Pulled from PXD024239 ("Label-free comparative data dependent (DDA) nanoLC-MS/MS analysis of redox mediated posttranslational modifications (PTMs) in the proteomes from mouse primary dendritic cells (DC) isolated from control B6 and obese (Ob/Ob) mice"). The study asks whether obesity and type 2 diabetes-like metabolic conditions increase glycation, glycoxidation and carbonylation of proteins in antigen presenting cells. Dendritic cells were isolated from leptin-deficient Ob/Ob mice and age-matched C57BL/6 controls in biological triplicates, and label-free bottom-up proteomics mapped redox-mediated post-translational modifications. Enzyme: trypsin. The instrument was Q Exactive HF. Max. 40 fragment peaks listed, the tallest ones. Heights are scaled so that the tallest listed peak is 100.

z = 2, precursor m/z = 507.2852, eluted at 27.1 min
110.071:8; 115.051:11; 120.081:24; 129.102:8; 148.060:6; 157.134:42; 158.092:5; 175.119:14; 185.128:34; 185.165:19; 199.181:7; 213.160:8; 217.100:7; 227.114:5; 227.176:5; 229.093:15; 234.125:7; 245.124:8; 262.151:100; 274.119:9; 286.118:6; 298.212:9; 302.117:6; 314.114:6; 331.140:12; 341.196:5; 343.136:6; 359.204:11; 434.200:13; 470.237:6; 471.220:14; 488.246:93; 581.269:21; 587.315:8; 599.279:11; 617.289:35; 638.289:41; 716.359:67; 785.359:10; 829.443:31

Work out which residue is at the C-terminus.
Glutamate, i.e. E.

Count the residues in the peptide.
Residue count: 9.

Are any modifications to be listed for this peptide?
No modification to report.

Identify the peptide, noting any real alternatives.
  ALIVEPSRE 99%

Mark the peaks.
{"y1": 148.06, "a2": 157.13, "b2": 185.13, "internal-IV-CO": 185.17, "internal-LI-CO": 199.18, "internal-IV": 213.16, "internal-LI": 227.18, "b3": 298.21, "internal-PSR": 341.20, "y4-H2O": 470.24, "y4-NH3": 471.22, "y4": 488.25, "y5-H2O": 599.28, "y5": 617.29, "y6": 716.36, "y7": 829.44}

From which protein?
ATP-dependent RNA helicase DDX1 (Ddx1, Q91VR5), residues 289 to 297.

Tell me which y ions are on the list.
y1, y4, y5, y6 and y7.

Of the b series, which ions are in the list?
b2 and b3.